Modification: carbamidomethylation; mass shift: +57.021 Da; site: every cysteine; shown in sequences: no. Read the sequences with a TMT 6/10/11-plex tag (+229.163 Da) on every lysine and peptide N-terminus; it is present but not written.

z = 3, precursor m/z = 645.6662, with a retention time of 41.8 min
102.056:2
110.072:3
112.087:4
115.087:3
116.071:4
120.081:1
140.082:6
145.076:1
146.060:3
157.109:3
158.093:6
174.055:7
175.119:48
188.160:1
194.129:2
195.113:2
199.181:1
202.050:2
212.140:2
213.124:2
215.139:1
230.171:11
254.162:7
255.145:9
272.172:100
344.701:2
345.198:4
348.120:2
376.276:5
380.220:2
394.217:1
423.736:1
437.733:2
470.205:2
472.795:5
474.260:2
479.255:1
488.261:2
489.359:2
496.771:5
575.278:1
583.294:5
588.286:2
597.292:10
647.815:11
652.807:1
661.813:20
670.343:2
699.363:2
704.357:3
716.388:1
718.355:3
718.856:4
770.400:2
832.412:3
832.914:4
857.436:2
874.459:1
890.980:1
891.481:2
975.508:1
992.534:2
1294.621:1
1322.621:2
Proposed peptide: DRGSAASTW[Dioxidation]ELLDPR
Confidence: probable
Next best: none in contention
PTMs: dioxidation on W9 | Molecular formula: C79[13C]4H132N23[15N]O29 | Error: +3.7 ppm | Explained intensity: 73% | Bonds covered: 10 of 14 | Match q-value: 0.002 | Protein match: Probable cysteine--tRNA ligase, mitochondrial (Cars2, Q8BYM8) | Residues: 527-541 | Residues whose order the peaks leave open: R2-A5, L12-D13
Explained peaks: 102.06 is immonium E; 112.09 is immonium R-NH3; 157.11 is y1-H2O; 158.09 is y1-NH3; 175.12 is y1; 230.17 is tag ion; 254.16 is y2-H2O; 255.15 is y2-NH3; 272.17 is y2; 345.20 is b1; 348.12 is internal W[Dioxidation]E; 394.22 is b6^2; 437.73 is b7^2; 479.26 is b8-H2O^2; 488.26 is b8^2; 588.29 is b9-H2O^2; 597.29 is b9^2; 652.81 is b10-H2O^2; 661.81 is b10^2; 699.36 is b5-NH3; 716.39 is b5; 718.36 is b11^2; 718.86 is b11^2 13C; 770.40 is b6-NH3; 832.41 is b13^2; 832.91 is b13^2 13C; 857.44 is b7-NH3; 874.46 is b7; 975.51 is b8; 1294.62 is a10; 1322.62 is b10

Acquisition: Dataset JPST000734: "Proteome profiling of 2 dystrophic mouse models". The sample was taken from Mus musculus. Sample details: strain: C57BL/6 background; material: tibialis anterior muscle; health: mixed: healthy and Duchenne muscular dystrophy models; time: 16 weeks of age; multiplexed genotypes: wild type, mdx, mdx52 (3 mice each); fraction: IEF fraction 46. Protein digestion was performed with trypsin. Recorded with HCD fragmentation (instrument: Q Exactive).